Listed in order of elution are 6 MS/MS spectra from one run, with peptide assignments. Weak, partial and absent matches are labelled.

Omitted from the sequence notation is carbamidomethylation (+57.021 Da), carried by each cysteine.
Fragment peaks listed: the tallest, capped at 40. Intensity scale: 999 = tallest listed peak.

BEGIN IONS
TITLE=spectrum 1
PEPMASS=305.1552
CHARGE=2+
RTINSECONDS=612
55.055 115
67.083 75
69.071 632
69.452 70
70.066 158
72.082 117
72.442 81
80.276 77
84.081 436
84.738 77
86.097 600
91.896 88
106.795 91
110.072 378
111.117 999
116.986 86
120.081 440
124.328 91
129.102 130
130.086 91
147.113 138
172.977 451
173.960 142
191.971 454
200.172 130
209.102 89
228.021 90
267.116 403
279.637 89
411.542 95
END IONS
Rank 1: no peptide assigned

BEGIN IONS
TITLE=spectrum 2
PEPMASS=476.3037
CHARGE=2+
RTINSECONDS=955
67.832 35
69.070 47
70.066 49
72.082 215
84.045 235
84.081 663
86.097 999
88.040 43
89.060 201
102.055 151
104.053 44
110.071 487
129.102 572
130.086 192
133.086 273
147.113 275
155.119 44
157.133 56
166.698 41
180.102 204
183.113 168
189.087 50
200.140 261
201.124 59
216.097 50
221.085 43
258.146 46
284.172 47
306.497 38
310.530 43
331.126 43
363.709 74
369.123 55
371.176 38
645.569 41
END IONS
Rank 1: none found

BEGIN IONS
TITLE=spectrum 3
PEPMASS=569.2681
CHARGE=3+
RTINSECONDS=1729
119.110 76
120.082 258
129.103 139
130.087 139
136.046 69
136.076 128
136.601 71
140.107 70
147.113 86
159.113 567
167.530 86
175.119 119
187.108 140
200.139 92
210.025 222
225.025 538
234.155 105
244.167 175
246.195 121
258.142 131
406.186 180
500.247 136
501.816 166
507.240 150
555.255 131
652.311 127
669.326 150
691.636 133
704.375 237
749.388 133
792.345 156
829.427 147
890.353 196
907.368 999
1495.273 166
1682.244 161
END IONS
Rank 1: no peptide assigned

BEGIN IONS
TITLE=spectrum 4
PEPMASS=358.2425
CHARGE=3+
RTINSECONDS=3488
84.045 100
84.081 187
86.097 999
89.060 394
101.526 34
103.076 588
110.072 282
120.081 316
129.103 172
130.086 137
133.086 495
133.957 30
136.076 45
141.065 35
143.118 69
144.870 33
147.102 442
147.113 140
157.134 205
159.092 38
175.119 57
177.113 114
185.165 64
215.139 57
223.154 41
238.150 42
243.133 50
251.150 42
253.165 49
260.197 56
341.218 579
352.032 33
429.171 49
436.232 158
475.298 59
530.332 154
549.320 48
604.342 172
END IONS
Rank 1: LLTFKPLLK
Posterior probability: 35%
Peaks accounted for: 147.113: y1, 260.197: y2, 475.298: b4, 129.103: y1-H2O, 130.086: y1-NH3, 84.081: Imm-K-NH3, 86.097: Imm-L/I, 120.081: Imm-F

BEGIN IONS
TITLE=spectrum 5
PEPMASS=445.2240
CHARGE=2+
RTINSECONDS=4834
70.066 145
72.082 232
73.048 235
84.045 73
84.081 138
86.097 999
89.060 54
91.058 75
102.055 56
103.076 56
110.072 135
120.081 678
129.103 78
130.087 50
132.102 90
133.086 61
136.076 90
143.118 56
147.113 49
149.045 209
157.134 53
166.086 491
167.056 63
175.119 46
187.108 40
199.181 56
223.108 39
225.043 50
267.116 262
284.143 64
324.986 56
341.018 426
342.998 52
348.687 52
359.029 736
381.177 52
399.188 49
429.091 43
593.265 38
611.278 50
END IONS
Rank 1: LGSHSELF
Posterior probability: 40%
Peaks accounted for: 166.086: y1, 611.278: b6, 593.265: b6-H2O, 143.118: a2, 84.045: Imm-E-H2O, 86.097: Imm-L/I, 102.055: Imm-E, 110.072: Imm-H, 120.081: Imm-F

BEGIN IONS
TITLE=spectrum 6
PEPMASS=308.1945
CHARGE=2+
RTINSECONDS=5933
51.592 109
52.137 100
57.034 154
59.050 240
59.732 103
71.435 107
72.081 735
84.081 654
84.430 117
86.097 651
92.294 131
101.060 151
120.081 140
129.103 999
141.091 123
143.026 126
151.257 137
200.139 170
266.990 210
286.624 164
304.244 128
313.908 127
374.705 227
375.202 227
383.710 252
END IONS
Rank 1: none found

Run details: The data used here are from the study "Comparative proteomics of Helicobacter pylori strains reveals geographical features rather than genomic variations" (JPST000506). Experimental condition: organism: Helicobacter pylori. The proteins were cleaved with trypsin.